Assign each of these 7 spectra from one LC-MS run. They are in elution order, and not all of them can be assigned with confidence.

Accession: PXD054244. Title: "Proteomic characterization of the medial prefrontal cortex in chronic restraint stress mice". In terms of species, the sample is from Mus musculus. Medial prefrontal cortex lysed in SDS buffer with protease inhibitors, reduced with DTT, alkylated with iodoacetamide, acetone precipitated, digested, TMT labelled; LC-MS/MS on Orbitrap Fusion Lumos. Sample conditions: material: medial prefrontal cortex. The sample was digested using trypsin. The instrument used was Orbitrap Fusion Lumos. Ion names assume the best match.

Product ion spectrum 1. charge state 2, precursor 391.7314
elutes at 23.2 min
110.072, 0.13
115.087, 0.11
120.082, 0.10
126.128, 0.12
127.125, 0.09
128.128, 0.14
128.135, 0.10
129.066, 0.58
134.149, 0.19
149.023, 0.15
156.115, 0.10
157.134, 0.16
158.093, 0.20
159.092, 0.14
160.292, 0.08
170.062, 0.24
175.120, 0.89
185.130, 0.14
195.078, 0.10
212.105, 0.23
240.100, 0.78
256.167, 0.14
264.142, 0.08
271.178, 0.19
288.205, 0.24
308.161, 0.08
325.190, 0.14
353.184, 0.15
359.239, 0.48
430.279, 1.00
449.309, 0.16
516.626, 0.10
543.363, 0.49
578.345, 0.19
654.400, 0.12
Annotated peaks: int. LA-CO 157.134, y1-NH3 158.093, y1 175.120, int. LA 185.130, a2 212.105, b2 240.100, int. LAA 256.167, a3 325.190, b3 353.184, y4 430.279, y5 543.363, y6 654.400
Likeliest peptide: QQ[-17.0265]LLAAR (confidence 30%); alternatively Q[-17.0265]QLLAAR (confidence 20%)
The peaks do not settle the modification site.
Observed mass: 781.448 Da

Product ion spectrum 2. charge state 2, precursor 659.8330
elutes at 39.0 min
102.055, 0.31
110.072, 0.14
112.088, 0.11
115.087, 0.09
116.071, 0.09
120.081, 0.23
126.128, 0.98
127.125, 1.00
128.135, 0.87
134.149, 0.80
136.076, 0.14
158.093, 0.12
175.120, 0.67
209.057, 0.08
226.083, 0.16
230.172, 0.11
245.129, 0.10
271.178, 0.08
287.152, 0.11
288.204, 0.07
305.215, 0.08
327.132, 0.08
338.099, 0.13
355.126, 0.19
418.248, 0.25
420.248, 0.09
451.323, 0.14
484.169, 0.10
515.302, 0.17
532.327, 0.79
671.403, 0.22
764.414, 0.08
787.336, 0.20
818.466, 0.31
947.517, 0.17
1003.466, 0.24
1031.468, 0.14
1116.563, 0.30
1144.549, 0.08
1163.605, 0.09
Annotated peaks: immonium E 102.055, immonium R-NH3 112.088, immonium F 120.081, y1-NH3 158.093, y1 175.120, b2-NH3 209.057, b2 226.083, int. PF 245.129, y2-NH3 271.178, y2 288.204, a3 327.132, b3-NH3 338.099, b3 355.126, y6++ 418.248, b4 484.169, y4-NH3 515.302, y4 532.327, y5-NH3 671.403, b6 787.336, y6-NH3 818.466, y7-NH3 947.517, a8 1003.466, b8 1031.468, b9 1144.549
Likeliest peptide: Q[-17.0265]NEEFRPFIR (confidence 60%); alternatively QN[-17.0265]EEFRPFIR (confidence 15%)
The peaks do not settle the modification site.
Observed mass: 1317.651 Da

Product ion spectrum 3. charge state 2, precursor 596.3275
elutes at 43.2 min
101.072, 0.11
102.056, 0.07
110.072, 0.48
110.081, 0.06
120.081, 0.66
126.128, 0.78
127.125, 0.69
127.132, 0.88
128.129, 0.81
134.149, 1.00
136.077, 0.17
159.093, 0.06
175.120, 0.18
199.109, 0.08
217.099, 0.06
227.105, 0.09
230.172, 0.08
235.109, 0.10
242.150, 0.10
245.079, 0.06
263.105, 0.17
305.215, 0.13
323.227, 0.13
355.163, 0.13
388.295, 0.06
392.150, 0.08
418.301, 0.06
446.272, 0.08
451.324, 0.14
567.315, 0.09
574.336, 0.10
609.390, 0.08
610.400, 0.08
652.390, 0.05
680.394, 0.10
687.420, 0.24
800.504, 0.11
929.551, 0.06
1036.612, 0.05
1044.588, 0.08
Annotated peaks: immonium Q 101.072, immonium E 102.056, immonium F 120.081, y1 175.120, a2 235.109, b2 263.105, b3 392.150, y4 446.272, y5 574.336, y6 687.420, y7 800.504, y8 929.551, y9 1044.588
Likeliest peptide: FDELLQLASR (confidence 99%)
Modifications: none
Species: Mus musculus
Observed mass: 1190.640 Da

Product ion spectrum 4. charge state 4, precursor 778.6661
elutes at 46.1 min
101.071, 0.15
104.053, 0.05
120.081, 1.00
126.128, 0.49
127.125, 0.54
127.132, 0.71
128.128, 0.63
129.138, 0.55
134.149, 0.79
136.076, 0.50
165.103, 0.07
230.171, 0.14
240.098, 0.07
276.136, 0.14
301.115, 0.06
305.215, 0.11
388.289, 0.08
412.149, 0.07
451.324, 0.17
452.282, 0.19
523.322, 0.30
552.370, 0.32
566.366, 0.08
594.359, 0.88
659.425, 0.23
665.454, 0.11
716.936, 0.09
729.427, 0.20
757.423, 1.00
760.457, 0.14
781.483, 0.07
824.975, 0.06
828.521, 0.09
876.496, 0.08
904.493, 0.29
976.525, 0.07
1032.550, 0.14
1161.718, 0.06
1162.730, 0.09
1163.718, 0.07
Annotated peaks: immonium Q 101.071, immonium F 120.081, immonium Y 136.076, y7 760.457, b8 904.493
Likeliest peptide: IYLTADNLVLNLQDESFTRGSDSLIKGK at M+1 (confidence 15%); alternatively IYLTADNLVLN[+0.9840]LQDESFTRGSDSLIKGK (confidence 10%)
Either deamidation, or the instrument picked a heavier isotope.
Observed mass: 3110.635 Da (M+1 peak)

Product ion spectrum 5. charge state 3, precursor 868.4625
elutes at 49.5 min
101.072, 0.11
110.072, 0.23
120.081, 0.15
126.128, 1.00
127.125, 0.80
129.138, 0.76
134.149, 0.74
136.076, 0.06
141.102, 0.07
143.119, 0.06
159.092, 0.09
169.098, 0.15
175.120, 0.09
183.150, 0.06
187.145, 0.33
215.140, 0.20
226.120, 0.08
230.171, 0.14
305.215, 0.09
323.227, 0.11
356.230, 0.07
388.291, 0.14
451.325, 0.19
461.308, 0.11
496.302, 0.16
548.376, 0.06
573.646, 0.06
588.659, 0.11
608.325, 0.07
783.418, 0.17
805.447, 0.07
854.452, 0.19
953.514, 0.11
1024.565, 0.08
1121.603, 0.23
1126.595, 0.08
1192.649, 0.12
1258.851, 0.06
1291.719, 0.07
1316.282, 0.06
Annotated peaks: immonium Q 101.072, immonium H 110.072, immonium F 120.081, immonium W 159.092, y1 175.120, a2 187.145, b2 215.140, y4 496.302, y7 783.418, y8 854.452, y9 953.514, y10 1024.565, y11 1121.603, b10 1126.595, y12 1192.649, y13 1291.719
Likeliest peptide: TLVALFTDHQWVAPAVATADLHAR (confidence 90%)
Modifications: none
Observed mass: 2602.366 Da

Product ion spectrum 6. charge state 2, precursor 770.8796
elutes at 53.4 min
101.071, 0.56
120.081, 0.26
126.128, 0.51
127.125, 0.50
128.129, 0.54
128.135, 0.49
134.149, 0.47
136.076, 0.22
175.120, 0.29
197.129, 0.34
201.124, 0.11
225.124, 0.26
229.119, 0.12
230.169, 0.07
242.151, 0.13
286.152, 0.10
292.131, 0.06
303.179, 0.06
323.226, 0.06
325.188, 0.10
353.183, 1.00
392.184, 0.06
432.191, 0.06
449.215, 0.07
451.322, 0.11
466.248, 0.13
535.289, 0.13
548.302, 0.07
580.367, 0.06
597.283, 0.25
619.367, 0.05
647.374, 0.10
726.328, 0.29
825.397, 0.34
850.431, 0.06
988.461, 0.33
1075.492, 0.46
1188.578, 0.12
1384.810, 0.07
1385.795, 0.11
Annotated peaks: a1 101.071, immonium Y 136.076, y1 175.120, int. LS 201.124, b2-NH3 225.124, int. VE 229.119, b2 242.151, y2-NH3 286.152, int. YQ 292.131, y2 303.179, a3 325.188, b3 353.183, int. YVE 392.184, y3-NH3 449.215, y3 466.248, b5-H2O 535.289, y4 597.283, y5 726.328, y6 825.397, y7 988.461, y9 1188.578
Likeliest peptide: QLQ[-17.0265]LSYVEMYQR (confidence 70%); alternatively Q[-17.0265]LQLSYVEMYQR (confidence 5%)
The peaks do not settle the modification site.
Observed mass: 1539.745 Da

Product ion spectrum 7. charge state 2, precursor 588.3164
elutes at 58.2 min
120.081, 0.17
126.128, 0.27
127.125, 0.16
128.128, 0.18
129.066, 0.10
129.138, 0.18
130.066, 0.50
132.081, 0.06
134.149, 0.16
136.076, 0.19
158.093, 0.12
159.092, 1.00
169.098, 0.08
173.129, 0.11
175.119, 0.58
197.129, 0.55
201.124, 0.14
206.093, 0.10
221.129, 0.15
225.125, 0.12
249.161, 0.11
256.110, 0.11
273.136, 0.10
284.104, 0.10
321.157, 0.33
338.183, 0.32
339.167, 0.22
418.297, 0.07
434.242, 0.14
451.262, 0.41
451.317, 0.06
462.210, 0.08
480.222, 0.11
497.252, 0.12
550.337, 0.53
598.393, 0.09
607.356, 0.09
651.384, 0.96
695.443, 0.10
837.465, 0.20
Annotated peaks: immonium Y 136.076, y1-NH3 158.093, immonium W 159.092, int. TV-CO 173.129, y1 175.119, a2 197.129, int. TV 201.124, b2 225.125, b3-H2O 321.157, y2 338.183, b3 339.167, y3-NH3 434.242, y4 550.337, y5 651.384, y6 837.465
Likeliest peptide: Q[-17.0265]INWTVLYR (confidence 45%); alternatively QIN[-17.0265]WTVLYR (confidence 25%)
The peaks do not settle the modification site.
Observed mass: 1174.618 Da